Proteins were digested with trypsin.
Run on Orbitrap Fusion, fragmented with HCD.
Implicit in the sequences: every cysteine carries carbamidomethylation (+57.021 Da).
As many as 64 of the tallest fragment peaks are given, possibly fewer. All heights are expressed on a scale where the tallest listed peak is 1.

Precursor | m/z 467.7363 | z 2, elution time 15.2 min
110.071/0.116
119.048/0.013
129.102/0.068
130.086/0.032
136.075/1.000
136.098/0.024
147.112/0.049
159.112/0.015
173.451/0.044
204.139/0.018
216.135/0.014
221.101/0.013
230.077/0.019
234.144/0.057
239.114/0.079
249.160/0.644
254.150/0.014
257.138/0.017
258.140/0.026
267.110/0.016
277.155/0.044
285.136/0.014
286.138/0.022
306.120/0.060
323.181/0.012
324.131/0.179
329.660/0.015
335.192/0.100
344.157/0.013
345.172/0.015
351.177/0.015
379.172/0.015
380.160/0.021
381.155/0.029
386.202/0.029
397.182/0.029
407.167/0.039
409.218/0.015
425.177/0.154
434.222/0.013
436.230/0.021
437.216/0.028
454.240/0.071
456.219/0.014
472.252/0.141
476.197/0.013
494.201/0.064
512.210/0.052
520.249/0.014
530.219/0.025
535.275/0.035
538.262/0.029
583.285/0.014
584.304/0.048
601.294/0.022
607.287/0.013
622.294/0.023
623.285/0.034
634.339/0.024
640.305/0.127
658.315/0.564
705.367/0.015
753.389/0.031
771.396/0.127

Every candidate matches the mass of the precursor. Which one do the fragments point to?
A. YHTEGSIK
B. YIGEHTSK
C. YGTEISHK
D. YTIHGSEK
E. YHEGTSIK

(B)
Matched b and y ions by option: 4 for A, 10 for B, 3 for C, 3 for D and 4 for E.

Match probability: 99%
Peak annotations: immonium Y at 136.075, a2 at 249.160, y6 at 658.315, internal GEH at 324.131, internal GEHT at 425.177, y4 at 472.252, y6-H2O at 640.305, y7 at 771.396, immonium H at 110.071, y3 at 335.192, internal HT at 239.114, y4-H2O at 454.240, y1-H2O at 129.102, internal GEH-H2O at 306.120, y2 at 234.144, y1 at 147.112, b2 at 277.155, y1-NH3 at 130.086, y7-H2O at 753.389, y7(2+) at 386.202, internal IGEH at 437.216, y5 at 601.294, internal EH at 267.110, y6(2+) at 329.660, y5-H2O at 583.285, y2-H2O at 216.135, internal HT-H2O at 221.101